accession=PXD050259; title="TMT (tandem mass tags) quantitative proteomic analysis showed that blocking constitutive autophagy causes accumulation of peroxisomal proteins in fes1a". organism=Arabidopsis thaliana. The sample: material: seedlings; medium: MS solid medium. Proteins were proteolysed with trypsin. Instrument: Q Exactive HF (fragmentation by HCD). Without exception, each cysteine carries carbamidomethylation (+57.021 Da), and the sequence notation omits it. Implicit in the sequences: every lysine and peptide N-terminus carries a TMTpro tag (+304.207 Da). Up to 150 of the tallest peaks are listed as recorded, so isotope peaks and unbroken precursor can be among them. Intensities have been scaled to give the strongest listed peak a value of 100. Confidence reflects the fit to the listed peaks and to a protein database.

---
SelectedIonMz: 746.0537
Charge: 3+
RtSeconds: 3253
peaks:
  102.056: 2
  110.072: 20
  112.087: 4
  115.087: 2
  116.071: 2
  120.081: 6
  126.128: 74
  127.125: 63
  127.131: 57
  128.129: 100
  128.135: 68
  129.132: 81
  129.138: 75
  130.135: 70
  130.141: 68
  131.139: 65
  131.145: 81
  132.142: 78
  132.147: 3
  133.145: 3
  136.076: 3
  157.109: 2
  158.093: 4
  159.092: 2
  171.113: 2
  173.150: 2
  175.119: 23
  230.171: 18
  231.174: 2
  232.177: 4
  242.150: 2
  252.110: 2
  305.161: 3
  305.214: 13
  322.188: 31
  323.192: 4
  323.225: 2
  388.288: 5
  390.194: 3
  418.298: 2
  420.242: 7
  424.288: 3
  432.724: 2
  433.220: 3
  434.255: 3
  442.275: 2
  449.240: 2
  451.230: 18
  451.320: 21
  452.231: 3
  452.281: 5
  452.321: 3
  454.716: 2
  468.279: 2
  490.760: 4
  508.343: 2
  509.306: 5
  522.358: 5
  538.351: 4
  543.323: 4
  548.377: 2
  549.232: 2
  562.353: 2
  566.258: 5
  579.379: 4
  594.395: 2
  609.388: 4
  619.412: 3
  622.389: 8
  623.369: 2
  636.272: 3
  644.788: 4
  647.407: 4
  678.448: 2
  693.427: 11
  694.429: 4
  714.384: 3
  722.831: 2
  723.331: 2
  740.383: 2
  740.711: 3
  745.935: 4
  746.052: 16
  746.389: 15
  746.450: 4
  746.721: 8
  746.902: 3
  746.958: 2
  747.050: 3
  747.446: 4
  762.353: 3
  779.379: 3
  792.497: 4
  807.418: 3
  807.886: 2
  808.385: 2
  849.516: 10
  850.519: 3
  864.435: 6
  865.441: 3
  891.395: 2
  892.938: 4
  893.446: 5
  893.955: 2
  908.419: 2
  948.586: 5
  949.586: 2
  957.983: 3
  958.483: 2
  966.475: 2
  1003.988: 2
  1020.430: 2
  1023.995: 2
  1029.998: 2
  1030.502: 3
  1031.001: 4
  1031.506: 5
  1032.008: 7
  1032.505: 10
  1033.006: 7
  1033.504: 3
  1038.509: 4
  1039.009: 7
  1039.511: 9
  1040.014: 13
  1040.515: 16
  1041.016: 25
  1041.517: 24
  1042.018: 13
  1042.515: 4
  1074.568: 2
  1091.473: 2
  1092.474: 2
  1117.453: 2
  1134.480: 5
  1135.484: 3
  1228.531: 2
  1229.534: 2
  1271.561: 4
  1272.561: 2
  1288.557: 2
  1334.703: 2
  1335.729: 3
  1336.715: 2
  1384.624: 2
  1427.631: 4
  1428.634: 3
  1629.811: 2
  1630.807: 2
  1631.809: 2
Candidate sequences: {"FGLAVGVHNEEGRDEFR": "99%"}
Mods: only the fixed ones | Formula: C92[13C]7H151N27[15N]2O30 | Theoretical neutral mass: 2235.1357 Da | Error: +1.6 ppm | Explained intensity: 78% | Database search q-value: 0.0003 | Observed mass: 2235.139 Da
Matched peaks: {"128.129": "reporter ion", "129.132": "reporter ion", "131.145": "reporter ion", "132.142": "reporter ion", "129.138": "reporter ion", "126.128": "reporter ion", "130.135": "reporter ion", "128.135": "reporter ion", "130.141": "reporter ion", "131.139": "reporter ion", "127.125": "reporter ion", "127.131": "reporter ion", "322.188": "y(2)", "175.119": "y(1)", "110.072": "immonium H", "451.230": "y(3)", "746.052": "precursor^3+", "746.389": "precursor^3+ iso1", "305.214": "whole tag", "693.427": "b(4)", "849.516": "b(6)", "746.721": "precursor^3+ iso2", "622.389": "b(3)", "864.435": "y(15)^2+", "120.081": "immonium F", "1134.480": "y(9)-17", "452.281": "b(1)", "509.306": "b(2)", "893.446": "y(16)^2+ iso1", "566.258": "y(4)", "948.586": "b(7)", "323.192": "y(2) iso1", "112.087": "immonium R-17", "543.323": "b(8)^2+", "1427.631": "y(12)-17", "158.093": "y(1)-17", "644.788": "y(10)^2+", "694.429": "b(4) iso1", "792.497": "b(5)", "892.938": "y(16)^2+", "779.379": "y(6)", "433.220": "y(3)-18", "762.353": "y(6)-17", "424.288": "a(1)", "740.711": "precursor-17^3+ iso1", "850.519": "b(6) iso1", "1428.634": "y(12)-17 iso1", "133.145": "reporter ion", "747.050": "precursor^3+ iso3", "452.231": "y(3) iso1", "1135.484": "y(9)-17 iso1", "390.194": "y(6)^2+", "636.272": "y(10)-17^2+", "957.983": "b(15)^2+", "305.161": "y(2)-17", "132.147": "reporter ion", "549.232": "y(4)-17", "1020.430": "y(8)-17", "807.886": "y(14)^2+", "722.831": "y(12)^2+", "1288.557": "y(10)", "740.383": "precursor-17^3+", "252.110": "int HN", "242.150": "int GLA", "891.395": "y(7)-17", "454.716": "y(7)^2+", "908.419": "y(7)", "594.395": "a(3)", "893.955": "y(16)^2+ iso2", "171.113": "int GL", "958.483": "b(15)^2+ iso1", "723.331": "y(12)^2+ iso1", "808.385": "y(14)^2+ iso1", "102.056": "immonium E", "157.109": "y(1)-18", "949.586": "b(7) iso1"}